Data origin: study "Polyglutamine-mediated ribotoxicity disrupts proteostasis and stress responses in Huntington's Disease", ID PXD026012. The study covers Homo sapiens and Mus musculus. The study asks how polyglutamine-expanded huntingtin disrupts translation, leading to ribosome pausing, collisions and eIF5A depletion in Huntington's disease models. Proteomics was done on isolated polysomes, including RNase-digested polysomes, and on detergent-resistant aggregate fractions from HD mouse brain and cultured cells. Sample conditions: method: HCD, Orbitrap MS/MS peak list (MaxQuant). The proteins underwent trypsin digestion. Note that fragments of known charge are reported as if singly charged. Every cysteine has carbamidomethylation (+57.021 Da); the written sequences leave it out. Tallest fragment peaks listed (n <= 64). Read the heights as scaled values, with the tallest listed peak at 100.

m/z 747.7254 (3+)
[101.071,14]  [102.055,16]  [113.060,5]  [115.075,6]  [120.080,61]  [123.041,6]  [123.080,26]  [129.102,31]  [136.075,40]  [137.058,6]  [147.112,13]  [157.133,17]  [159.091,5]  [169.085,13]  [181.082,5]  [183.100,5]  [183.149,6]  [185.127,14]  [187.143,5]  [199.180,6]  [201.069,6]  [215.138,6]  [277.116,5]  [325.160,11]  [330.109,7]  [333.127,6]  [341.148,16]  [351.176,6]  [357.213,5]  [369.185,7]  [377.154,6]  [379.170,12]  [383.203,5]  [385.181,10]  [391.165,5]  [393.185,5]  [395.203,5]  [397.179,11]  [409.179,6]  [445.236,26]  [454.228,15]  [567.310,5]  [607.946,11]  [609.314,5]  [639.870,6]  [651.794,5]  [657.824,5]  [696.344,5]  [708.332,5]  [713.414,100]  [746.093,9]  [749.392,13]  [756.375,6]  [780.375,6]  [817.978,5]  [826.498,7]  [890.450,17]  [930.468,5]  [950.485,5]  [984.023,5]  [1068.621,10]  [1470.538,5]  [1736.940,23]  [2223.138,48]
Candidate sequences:
1. QM(+15.99)AAFKEGFFELIPQDLIK 90%
Modifications: oxidation on M2
Mass error: -0.3 ppm
Cleavages seen: 6 of 18
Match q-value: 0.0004
Explained peaks: {"y1": 147.11, "y3++": 187.14, "y6": 713.41, "y6++": 357.21, "y7": 826.50, "y9": 1068.62, "b11++": 651.79, "b12++": 708.33, "y1-H2O": 129.10, "b3-NH3": 330.11, "a1": 101.07, "internal IPQD": 454.23, "internal PQDLI": 567.31, "E immonium": 102.06, "F immonium": 120.08}